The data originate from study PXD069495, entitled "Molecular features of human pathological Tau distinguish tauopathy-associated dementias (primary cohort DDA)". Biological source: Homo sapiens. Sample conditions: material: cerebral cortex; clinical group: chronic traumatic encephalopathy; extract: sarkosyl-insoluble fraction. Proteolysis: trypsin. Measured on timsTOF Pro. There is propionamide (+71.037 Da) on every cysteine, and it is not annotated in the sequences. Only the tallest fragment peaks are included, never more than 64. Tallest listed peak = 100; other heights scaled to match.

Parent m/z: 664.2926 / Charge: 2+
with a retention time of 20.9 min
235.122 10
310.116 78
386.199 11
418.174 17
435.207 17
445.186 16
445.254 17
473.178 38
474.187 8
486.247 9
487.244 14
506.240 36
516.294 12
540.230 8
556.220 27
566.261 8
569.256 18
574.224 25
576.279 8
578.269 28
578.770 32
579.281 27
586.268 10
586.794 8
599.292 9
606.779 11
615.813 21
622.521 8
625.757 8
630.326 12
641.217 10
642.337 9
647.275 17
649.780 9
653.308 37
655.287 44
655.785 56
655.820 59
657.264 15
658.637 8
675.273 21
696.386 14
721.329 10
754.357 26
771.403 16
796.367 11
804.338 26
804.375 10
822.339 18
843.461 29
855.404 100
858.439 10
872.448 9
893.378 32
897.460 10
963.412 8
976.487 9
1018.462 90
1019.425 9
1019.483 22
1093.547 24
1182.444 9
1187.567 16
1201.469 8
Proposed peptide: DGHYTTFACNK
ID confidence: confident, 99%
Mass error: +3.3 ppm; Source protein: Ubiquitin carboxyl-terminal hydrolase 11 (USP11, P51784); Residues: 886-896; Taxon: Homo sapiens; Residues the ladder does not order: C9-K11
Assigned peaks:
235.122 10 (?)
310.116 78 (b3)
386.199 11 (?)
418.174 17 (y3-NH3)
435.207 17 (y3)
445.186 16 (a4)
445.254 17 (?)
473.178 38 (b4)
474.187 8 (?)
486.247 9 (?)
487.244 14 (?)
506.240 36 (y4)
516.294 12 (?)
540.230 8 (?)
556.220 27 (b5-H2O)
566.261 8 (?)
569.256 18 (y9-H2O++)
574.224 25 (b5)
576.279 8 (?)
578.269 28 (y9++)
578.770 32 (y9++ iso1)
579.281 27 (?)
586.268 10 (?)
586.794 8 (?)
599.292 9 (?)
606.779 11 (y10++)
615.813 21 (?)
622.521 8 (?)
625.757 8 (?)
630.326 12 (?)
641.217 10 (?)
642.337 9 (?)
647.275 17 (a6)
649.780 9 (?)
653.308 37 (y5)
655.287 44 (prec-H2O++)
655.785 56 (prec-NH3++)
655.820 59 (?)
657.264 15 (b6-H2O)
658.637 8 (?)
675.273 21 (b6)
696.386 14 (?)
721.329 10 (?)
754.357 26 (y6)
771.403 16 (?)
796.367 11 (?)
804.338 26 (b7-H2O)
804.375 10 (?)
822.339 18 (b7)
843.461 29 (?)
855.404 100 (y7)
858.439 10 (?)
872.448 9 (?)
893.378 32 (b8)
897.460 10 (?)
963.412 8 (?)
976.487 9 (?)
1018.462 90 (y8)
1019.425 9 (?)
1019.483 22 (?)
1093.547 24 (?)
1182.444 9 (?)
1187.567 16 (?)
1201.469 8 (?)